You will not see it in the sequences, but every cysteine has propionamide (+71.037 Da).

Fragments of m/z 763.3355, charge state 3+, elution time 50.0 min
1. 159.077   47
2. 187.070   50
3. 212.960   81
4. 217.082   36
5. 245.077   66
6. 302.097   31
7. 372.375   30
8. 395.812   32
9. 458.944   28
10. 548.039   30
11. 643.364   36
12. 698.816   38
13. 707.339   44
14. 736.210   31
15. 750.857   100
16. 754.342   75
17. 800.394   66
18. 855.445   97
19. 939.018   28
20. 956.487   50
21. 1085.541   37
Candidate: GEDEEEVSEAQETPDHAIFR (fairly confident)
Modified residues: none | Calculated mass: 2286.9877 Da | Intensity explained: 64% | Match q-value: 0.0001 | Measured neutral mass: 2286.985 Da | Order taken from the database: G1-E2, E9-Q11, P14-D15, H16-R20
Peak assignments: 159.077 -> a2; 187.070 -> b2; 217.082 -> SE internal; 245.077 -> ED internal; 302.097 -> b3; 643.364 -> y5; 707.339 -> y12 2+; 750.857 -> y13 2+; 800.394 -> y14 2+; 855.445 -> y7; 956.487 -> y8; 1085.541 -> y9

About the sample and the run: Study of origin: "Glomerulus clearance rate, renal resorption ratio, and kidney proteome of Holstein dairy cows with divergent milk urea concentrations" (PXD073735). This one is from Bos taurus. Sample conditions: strain: German Holstein; material: kidney cortex and medulla; medium: total mixed ration, 15% crude protein. Protein cleavage by trypsin. The data come from Q Exactive HF.